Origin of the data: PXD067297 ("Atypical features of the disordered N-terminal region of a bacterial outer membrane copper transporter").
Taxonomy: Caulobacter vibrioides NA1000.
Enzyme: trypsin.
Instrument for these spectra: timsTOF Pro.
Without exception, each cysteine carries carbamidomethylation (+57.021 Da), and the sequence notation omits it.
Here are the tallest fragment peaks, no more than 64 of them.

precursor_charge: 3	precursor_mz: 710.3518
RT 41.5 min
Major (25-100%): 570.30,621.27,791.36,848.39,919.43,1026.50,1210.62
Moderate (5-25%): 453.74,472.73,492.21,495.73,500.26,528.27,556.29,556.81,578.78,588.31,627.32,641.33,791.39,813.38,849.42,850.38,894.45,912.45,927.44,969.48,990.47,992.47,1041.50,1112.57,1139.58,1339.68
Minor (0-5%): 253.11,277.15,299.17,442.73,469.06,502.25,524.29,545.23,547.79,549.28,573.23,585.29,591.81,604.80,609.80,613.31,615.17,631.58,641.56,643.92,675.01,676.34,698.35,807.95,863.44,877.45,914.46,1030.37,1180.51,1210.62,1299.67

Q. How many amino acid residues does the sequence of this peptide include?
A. 22 residues long.

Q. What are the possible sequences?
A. YLGGHGDLVGGIAAGGIEDMAR 0.99

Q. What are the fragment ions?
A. b2 = 277.15, y4 = 492.21, y10++ = 495.73, b12++ = 570.30, y5 = 621.27, b14++ = 641.33, b16++ = 698.35, y7 = 791.36, b8 = 813.38, y8 = 848.39, b9-H2O = 894.45, b9 = 912.45, y9 = 919.43, b10 = 969.48, y10 = 990.47, b11 = 1026.50, b12 = 1139.58, b13 = 1210.62

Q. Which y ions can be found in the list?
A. y4, y5, y7, y8, y9 and y10.

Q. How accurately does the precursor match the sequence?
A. The theoretical value, m/z 710.3530, yields a relative error of -1.7 ppm.